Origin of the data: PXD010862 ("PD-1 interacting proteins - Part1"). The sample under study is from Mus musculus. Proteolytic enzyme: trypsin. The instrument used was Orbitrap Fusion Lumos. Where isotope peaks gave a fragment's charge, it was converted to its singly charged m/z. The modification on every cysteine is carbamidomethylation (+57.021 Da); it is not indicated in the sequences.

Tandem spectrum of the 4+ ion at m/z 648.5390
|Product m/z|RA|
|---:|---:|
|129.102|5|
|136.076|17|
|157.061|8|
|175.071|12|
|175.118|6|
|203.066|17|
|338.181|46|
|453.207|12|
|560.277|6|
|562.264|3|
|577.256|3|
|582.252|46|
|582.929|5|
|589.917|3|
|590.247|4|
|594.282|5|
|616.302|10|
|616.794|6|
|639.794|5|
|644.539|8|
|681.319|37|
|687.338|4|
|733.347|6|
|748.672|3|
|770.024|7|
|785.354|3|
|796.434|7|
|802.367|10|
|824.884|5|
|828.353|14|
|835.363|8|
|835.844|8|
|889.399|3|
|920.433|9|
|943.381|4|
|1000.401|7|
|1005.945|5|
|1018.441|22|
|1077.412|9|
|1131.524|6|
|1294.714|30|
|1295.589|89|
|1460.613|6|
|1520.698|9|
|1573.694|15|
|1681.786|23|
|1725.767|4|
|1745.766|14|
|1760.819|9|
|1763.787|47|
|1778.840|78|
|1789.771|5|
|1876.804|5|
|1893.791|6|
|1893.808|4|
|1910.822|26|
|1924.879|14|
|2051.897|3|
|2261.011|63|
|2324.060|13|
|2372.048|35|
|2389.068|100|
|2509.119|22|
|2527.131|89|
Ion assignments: 175.12 y1 +R; 338.18 y2 +Y; 453.21 y3 +D; 582.25 y4 +E; 681.32 y5 +V; 828.35 y6 +M(+15.99); 943.38 y7 +D; 1460.61 y11; 1573.69 y12 +L; 1789.77 y14 +SE; 2261.01 y18; 2389.07 y19 +Q; 835.36 y20+++ +D; 203.07 b2 +SD; 687.34 b6; 802.37 b7 +D; 889.40 b8 +S; 1018.44 b9 +E; 1131.52 b10 +L; 1520.70 b13 +KNM(+15.99); 824.88 b14++ +Q; 1763.79 b15 +D; 1910.82 b16 +M(+15.99); 1725.77 y14-CH4SO; 2372.05 y19-NH3; 1745.77 b15-H2O; 1893.79 b16-NH3; 175.07 a2; 136.08 immonium Y
Peptide: SDQSRLDSELKNM(+15.99)QDM(+15.99)VEDYR
Assignment confidence: high
Next best: none found
Mass error: -0.3 ppm
Bond coverage: 16 of 20
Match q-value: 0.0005